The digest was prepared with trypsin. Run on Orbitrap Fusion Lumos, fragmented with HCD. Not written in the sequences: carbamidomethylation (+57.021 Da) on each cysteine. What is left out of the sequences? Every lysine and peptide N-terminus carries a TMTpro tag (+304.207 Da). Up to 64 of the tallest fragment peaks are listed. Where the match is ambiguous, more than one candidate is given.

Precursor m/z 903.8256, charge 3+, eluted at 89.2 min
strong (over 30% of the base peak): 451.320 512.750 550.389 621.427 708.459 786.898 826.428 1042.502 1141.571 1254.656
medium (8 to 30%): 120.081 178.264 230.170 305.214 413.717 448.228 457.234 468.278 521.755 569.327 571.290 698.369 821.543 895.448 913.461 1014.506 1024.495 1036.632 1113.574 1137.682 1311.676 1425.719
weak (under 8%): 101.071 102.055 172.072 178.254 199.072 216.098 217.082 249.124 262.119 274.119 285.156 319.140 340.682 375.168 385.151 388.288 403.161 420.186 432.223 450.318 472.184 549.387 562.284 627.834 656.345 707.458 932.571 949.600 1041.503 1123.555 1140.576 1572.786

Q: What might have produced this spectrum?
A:
* YTEQSEVIGNFTSQLSAVK	0.99

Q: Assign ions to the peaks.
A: 451.32 is y1, 1141.57 is b7, 1042.50 is b6, 708.46 is y4, 550.39 is y2, 1254.66 is b8, 621.43 is y3, 826.43 is b4, 821.54 is y5, 698.37 is b3, 468.28 is b1, 913.46 is b5, 1036.63 is y7, 1024.50 is b6-18, 1311.68 is b9, 1137.68 is y8, 569.33 is b2, 895.45 is b5-18, 1113.57 is a7, 120.08 is F immonium, 1425.72 is b10, 1014.51 is a6, 305.21 is whole tag, 216.10 is int. QS, 319.14 is int. GNF, 949.60 is y6, 285.16 is int. IGN, 249.12 is int. FT, 420.19 is int. GNFT, 199.07 is int. SE-18, 102.06 is E immonium, 1123.56 is b7-18, 217.08 is int. SE, 262.12 is int. NF, 1572.79 is b11, 172.07 is int. GN, 932.57 is y6-17, 101.07 is Q immonium, 432.22 is int. IGNF

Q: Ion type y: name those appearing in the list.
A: y1, y2, y3, y4, y5, y6, y7 and y8.